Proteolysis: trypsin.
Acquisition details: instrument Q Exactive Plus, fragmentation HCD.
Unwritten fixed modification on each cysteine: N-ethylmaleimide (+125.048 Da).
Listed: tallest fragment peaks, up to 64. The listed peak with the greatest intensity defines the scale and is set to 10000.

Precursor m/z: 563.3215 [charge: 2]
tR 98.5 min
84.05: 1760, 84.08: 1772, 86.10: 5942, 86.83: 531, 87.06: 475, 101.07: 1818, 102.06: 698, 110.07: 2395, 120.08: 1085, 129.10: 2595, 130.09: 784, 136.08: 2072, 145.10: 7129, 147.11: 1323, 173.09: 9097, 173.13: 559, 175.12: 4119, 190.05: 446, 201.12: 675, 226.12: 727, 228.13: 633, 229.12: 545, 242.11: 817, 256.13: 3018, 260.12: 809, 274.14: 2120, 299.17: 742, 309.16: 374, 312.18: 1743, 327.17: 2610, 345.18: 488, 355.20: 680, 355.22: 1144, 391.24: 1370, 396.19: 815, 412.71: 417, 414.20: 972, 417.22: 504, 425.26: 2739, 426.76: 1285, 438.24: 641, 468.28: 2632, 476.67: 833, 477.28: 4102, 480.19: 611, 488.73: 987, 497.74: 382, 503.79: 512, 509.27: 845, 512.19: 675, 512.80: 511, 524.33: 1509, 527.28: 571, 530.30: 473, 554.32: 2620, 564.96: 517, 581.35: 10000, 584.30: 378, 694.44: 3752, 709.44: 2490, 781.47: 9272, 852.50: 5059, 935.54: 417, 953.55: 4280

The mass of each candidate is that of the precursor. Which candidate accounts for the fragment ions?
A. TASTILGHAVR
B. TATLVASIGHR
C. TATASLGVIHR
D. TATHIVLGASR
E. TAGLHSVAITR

TATASLGVIHR, choice C.

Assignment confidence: very strong
Peaks accounted for: 175.12 [y(1) +R]; 312.18 [y(2) +H]; 425.26 [y(3) +I]; 524.33 [y(4) +V]; 581.35 [y(5) +G]; 694.44 [y(6) +L]; 781.47 [y(7) +S]; 391.24 [y(7)++]; 852.50 [y(8) +A]; 426.76 [y(8)++]; 953.55 [y(9) +T]; 477.28 [y(9)++]; 512.80 [y(10)++ +A]; 173.09 [b(2) +TA]; 274.14 [b(3) +T]; 345.18 [b(4) +A]; 935.54 [y(9)-H2O]; 468.28 [y(9)-H2O++]; 503.79 [y(10)-H2O++]; 256.13 [b(3)-H2O]; 327.17 [b(4)-H2O]; 414.20 [b(5)-H2O]; 527.28 [b(6)-H2O]; 584.30 [b(7)-H2O]; 145.10 [a(2)]; 554.32 [precursor-H2O++]; 173.13 [int. SL-CO]; 201.12 [int. SL]; 242.11 [int. TAS-H2O]; 260.12 [int. TAS]; 86.10 [Imm-L/I]; 110.07 [Imm-H]